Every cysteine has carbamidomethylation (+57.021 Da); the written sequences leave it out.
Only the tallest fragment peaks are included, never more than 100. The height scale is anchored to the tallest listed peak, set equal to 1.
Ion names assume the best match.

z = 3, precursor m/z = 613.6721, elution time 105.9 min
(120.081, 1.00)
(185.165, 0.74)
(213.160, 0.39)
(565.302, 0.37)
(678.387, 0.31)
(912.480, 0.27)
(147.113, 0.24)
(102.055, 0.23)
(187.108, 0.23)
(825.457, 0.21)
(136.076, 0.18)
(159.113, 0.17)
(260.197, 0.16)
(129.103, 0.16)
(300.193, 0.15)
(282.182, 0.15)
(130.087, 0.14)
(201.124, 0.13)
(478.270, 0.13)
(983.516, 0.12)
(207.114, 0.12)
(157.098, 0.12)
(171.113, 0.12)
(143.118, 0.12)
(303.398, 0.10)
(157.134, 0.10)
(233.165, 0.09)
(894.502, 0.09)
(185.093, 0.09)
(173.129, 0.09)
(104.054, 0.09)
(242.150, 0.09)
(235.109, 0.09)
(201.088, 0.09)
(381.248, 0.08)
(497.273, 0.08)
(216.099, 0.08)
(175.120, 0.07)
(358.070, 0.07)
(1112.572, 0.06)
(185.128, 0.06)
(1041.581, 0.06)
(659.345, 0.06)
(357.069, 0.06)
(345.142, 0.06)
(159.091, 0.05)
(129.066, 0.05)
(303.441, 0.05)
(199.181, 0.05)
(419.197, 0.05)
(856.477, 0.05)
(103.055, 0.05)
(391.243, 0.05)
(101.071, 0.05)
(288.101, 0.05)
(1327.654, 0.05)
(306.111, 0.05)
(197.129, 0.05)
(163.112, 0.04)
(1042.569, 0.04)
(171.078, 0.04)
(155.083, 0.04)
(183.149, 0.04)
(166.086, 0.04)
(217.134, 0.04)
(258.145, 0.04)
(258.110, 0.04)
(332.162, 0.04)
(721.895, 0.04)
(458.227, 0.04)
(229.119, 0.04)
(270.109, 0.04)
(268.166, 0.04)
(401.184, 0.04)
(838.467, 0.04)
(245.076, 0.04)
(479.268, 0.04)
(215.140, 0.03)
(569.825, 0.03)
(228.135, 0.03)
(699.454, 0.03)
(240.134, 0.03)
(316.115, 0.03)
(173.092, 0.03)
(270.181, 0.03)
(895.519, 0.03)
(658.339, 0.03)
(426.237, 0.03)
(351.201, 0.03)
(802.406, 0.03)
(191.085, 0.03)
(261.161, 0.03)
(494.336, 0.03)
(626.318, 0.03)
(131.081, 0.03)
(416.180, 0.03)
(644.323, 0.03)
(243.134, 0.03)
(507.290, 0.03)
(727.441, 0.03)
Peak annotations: y1 +K (147.113); y2 +I (260.197); y3 +M (391.243); y4 +S (478.270); y5 +S (565.302); y6 +L (678.387); y7 +F (825.457); y8 +S (912.480); y9 +A (983.516); y10 +E (1112.572); y13 +SGA (1327.654); b2 +LV (213.160); b3 +S (300.193); b8 (727.441); b9 +E (856.477); y1-18 (129.103); y1-17 (130.087); b3-18 (282.182); b4-18 (381.248); b5-18 (494.336); b9-18 (838.467); a2 (185.165); GA-28 internal (101.071); GA internal (129.066); VS-28 internal (159.113); AE-28 internal (173.092); LS-28 internal (173.129); VS internal (187.108); AE internal (201.088); LS internal (201.124); SF-28 internal (207.114); SGA internal (216.099); FL-28 internal (233.165); SF internal (235.109); LSG-18 internal (240.134); GAE internal (258.110); LSG internal (258.145); FL internal (261.161); SSM-18 internal (288.101); SSM internal (306.111); SMI internal (332.162); SGAE internal (345.142); LSSM internal (419.197); imm. E (102.055); imm. M (104.054); imm. F (120.081)
Rank 1: LVSVLSGAEASFLSSMIK [99%]
Chemical formula: C82H139N19O26S | Monoisotopic mass: 1837.9859 Da | Precursor error: +4.6 ppm | Explained intensity: 70% | Bonds covered: 13 of 17 | Source protein: Regenerating islet-derived protein 3-gamma (Reg3g, O09049) | Cleavage: one end was not made by the enzyme

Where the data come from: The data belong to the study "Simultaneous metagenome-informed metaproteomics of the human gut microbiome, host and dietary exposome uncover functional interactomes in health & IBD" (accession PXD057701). The study covers Homo sapiens and Mus musculus. Cleavage enzyme: trypsin. The experiment used HCD for fragmentation.